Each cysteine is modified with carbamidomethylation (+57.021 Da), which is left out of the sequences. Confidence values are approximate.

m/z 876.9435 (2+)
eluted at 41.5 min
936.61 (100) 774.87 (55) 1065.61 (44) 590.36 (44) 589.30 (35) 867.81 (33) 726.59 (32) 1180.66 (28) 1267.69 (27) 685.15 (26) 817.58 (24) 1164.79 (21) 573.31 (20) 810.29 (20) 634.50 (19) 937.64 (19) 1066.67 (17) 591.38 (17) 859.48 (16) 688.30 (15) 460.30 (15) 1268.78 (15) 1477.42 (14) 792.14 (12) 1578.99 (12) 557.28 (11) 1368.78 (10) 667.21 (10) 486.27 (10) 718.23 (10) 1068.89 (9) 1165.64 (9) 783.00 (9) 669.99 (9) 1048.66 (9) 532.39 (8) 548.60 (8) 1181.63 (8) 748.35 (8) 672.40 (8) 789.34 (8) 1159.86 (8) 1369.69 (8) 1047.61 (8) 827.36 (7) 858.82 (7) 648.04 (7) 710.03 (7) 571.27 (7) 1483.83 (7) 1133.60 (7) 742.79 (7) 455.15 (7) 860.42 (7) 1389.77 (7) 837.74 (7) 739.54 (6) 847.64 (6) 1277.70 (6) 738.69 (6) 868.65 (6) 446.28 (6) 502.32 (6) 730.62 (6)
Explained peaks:
mz,ion
936.61,y8
1065.61,y9
589.30,y5
867.81,parent-H2O 2+
726.59,y6
1180.66,y10
1267.69,y11
685.15,y12 2+
817.58,b8
1164.79,b11
573.31,b6
634.50,y11 2+
937.64,y8 isotope
1066.67,y9 isotope
688.30,b7
460.30,y4
1268.78,y11 isotope
792.14,y14 2+
1578.99,b15
1368.78,y12
486.27,b5
1165.64,b11 isotope
783.00,y14-H2O 2+
1048.66,y9-NH3
1181.63,y10 isotope
789.34,a8
1369.69,y12 isotope
1047.61,y9-H2O
571.27,y5-H2O
1483.83,y13
739.54,b14 2+
Possible peptides:
1) VAVDTSDEPLHELATR, 0.99
Share of listed intensity explained: 62%
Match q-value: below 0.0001
Order not fixed by the main ion series: V1-A2, P9-L10, L13-A14

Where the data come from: The sample comes from Cutibacterium granulosum DSM 20700. Protease used: trypsin. MS2 spectra: CID, acquired on Orbitrap Fusion Lumos. Low-resolution MS/MS; allow 0.5 m/z on fragment masses.